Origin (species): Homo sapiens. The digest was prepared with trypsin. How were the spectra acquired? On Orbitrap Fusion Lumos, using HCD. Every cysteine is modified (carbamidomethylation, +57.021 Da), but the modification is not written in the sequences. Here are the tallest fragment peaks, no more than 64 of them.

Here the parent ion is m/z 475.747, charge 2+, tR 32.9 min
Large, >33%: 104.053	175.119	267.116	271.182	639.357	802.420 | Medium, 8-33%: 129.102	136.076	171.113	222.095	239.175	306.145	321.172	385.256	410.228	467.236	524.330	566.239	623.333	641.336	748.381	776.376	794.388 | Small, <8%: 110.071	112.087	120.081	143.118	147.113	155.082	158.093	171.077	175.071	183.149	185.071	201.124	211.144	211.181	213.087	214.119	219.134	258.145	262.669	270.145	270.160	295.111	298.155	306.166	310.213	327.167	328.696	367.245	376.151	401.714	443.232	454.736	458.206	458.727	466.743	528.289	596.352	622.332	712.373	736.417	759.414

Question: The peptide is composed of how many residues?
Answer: 7 residues in total.

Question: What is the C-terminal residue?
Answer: R, that is, arginine.

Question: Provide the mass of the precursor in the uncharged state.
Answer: 949.479 Da; that is (m/z − 1.00728) times 2.

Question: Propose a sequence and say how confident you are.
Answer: {"MYDRPLR": "99%"}

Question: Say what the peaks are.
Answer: {"immonium M": 104.05, "immonium R-NH3": 112.09, "immonium Y": 136.08, "y1-NH3": 158.09, "y1": 175.12, "internal PL-CO": 183.15, "internal PL": 211.14, "y4-NH3++": 262.67, "a2": 267.12, "y4++": 271.18, "b2": 295.11, "y5++": 328.70, "y3-H2O": 367.25, "y3": 385.26, "y6-NH3++": 401.71, "y6++": 410.23, "p-H2O++": 466.74, "p-NH3++": 467.24, "y4-NH3": 524.33, "b4": 566.24, "y5-NH3": 639.36, "a6": 748.38, "b6": 776.38, "y6-NH3": 802.42}

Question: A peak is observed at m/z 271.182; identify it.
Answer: m/z 271.182 = y4++; the last 4 residues (RPLR), charge 2+.